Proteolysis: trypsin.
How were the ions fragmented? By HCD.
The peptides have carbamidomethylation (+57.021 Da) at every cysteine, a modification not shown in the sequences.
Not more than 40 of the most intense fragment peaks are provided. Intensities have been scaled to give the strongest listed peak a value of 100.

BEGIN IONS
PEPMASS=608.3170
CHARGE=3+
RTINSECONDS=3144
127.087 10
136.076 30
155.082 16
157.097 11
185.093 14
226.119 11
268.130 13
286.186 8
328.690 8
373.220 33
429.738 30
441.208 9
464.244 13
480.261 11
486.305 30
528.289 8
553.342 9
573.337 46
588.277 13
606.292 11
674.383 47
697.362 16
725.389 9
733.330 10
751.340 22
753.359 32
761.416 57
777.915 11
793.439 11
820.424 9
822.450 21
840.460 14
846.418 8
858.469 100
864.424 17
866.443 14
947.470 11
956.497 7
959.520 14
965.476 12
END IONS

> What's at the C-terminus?
Arginine, written R.

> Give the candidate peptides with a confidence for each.
#1 GPASQFYITPSTSLSPR[+14.0157] (confidence 99%)

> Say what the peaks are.
y2 = 286.19, y3 = 373.22, y4 = 486.31, y5 = 573.34, y6 = 674.38, y7 = 761.42, y8 = 858.47, y8 2+ = 429.74, y9 = 959.52, y9 2+ = 480.26, b2 = 155.08, b3 = 226.12, b5 = 441.21, b6 = 588.28, b7 = 751.34, b8 = 864.42, b9 = 965.48, y6-H2O 2+ = 328.69, y8-H2O = 840.46, y10-NH3 2+ = 528.29, b7-H2O = 733.33, b8-H2O = 846.42, b9-H2O = 947.47, a2 = 127.09, internal PS-CO = 157.10, internal PS = 185.09, Y immonium = 136.08